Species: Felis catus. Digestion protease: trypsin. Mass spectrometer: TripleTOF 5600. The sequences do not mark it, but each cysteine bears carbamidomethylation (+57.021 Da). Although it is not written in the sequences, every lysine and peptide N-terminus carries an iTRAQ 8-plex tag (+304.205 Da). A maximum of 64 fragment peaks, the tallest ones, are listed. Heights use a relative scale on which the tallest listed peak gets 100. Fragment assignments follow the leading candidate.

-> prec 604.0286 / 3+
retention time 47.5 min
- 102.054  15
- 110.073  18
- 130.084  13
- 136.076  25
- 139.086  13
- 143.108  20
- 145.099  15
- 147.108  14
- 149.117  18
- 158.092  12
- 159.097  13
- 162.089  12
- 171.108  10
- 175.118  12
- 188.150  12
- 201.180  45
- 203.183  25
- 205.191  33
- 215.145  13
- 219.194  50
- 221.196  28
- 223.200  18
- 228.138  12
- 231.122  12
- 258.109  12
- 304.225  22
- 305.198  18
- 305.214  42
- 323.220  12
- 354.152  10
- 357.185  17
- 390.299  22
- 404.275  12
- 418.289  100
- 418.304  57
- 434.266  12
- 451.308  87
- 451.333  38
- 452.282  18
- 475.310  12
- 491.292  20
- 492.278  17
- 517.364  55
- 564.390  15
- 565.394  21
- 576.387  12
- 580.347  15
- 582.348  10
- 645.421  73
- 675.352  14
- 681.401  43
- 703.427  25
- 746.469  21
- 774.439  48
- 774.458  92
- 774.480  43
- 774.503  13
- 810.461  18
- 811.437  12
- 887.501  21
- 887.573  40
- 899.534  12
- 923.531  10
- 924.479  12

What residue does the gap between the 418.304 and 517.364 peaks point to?
Gap: 99.060 | Match: valine (V) | Residue mass: 99.068

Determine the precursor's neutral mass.
Using (m/z − 1.00728) × 3, the mass is 1809.064 Da.

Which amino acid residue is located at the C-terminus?
Lysine (K).

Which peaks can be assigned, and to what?
b4: 774.458
b3: 645.421
b1: 418.304
b2: 517.364
y3: 681.401
cleaved tag: 305.214
a1: 390.299
a4: 746.469
y4: 810.461
E immonium: 102.054
y5: 923.531

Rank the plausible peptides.
IVQELLETEK [0.99]